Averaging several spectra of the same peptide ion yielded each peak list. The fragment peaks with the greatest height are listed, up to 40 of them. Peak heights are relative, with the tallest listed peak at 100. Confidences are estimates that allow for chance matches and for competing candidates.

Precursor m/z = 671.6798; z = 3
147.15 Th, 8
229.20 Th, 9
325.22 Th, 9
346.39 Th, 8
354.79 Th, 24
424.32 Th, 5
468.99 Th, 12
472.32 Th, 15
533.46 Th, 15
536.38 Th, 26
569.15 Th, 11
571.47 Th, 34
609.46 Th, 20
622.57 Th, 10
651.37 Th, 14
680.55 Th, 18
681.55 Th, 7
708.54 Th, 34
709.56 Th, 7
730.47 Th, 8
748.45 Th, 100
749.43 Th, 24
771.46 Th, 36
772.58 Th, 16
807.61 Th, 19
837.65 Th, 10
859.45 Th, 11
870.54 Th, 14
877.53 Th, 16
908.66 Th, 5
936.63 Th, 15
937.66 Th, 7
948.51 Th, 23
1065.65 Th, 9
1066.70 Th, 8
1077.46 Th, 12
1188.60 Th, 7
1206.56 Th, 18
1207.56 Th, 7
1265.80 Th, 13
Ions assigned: y8 = 748.45, b6 = 708.54, y6 = 536.38, y8 isotope = 749.43, b6^2 = 354.79, y10 = 948.51, b5 = 609.46, b7 = 807.61, y12 = 1206.56, a6 = 680.55, y9 = 877.53, b8 = 936.63, b9^2 = 533.46, y7 = 651.37, b11 = 1265.80, b8^2 = 468.99, y11 = 1077.46, b10^2 = 569.15, y9-18 = 859.45, b9 = 1065.65, y1 = 147.15, b13-18^2 or y8-18 = 730.47, b9 isotope = 1066.70, y12-18 = 1188.60, b6 isotope = 709.56, b8 isotope = 937.66, y12 isotope = 1207.56, a8 = 908.66
Proposed peptide: KRPVQVVEEAEPDSASGSK
Confidence: 0.99
Competing matches: none
Mods: none
Chemical formula: C84H141N25O32
Residues the ladder does not order: K1-Q5, S14-S18

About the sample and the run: The sample comes from Zea mays. The peptide ions were fragmented by HCD. MS2 resolution: low (0.5 m/z tolerance).